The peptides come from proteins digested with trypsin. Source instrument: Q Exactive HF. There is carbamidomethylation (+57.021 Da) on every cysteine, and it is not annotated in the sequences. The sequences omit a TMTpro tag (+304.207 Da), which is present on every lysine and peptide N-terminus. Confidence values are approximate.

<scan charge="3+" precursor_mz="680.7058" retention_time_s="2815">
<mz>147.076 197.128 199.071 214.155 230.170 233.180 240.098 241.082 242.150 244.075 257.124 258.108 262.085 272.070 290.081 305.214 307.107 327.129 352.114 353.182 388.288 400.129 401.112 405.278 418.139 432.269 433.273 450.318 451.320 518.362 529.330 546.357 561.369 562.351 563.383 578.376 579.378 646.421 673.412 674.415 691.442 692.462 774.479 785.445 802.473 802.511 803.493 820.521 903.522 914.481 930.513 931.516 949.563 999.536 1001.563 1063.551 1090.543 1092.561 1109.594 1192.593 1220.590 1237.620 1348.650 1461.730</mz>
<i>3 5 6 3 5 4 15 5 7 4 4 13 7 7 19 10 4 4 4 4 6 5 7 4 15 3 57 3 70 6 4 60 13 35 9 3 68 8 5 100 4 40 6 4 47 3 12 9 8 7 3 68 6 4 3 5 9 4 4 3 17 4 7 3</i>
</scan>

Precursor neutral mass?
A neutral mass of 2039.096 Da follows from (m/z − 1.00728) × 3.

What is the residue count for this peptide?
Number of residues: 11.

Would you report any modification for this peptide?
No, none to report.

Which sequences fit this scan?
QLQQECEQLQK
Match confidence: 0.99
Other contenders: none

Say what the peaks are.
| m/z | ion |
|---|---|
| 214.155 | internal-LQ-CO |
| 240.098 | internal-QE-H2O |
| 242.150 | internal-LQ |
| 257.124 | internal-QQ |
| 258.108 | internal-QE |
| 262.085 | internal-EC-CO |
| 272.070 | internal-EC-H2O |
| 290.081 | internal-EC |
| 305.214 | cleaved tag |
| 400.129 | internal-QEC-H2O |
| 405.278 | a1+ |
| 418.139 | internal-QEC |
| 433.273 | b1+ |
| 451.320 | y1+ |
| 518.362 | a2+ |
| 529.330 | b2-NH3+ |
| 546.357 | b2+ |
| 561.369 | y2-H2O+ |
| 562.351 | y2-NH3+ |
| 579.378 | y2+ |
| 646.421 | a3+ |
| 674.415 | b3+ |
| 692.462 | y3+ |
| 774.479 | a4+ |
| 785.445 | b4-NH3+ |
| 802.473 | b4+ |
| 802.511 | y4-H2O+ |
| 803.493 | y4-NH3+ |
| 820.521 | y4+ |
| 903.522 | a5+ |
| 914.481 | b5-NH3+ |
| 931.516 | b5+ |
| 949.563 | y5+ |
| 1092.561 | y6-NH3+ |
| 1109.594 | y6+ |
| 1192.593 | a7+ |
| 1220.590 | b7+ |
| 1348.650 | b8+ |
| 1461.730 | b9+ |

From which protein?
Serine/threonine-protein kinase SIK3 (Sik3, M0RD40), residues 698 to 708; the same sequence is also encoded elsewhere (other genes: 1).

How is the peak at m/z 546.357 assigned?
Identity of m/z 546.357: b2+ - the first 2 residues (QL), charge 1+.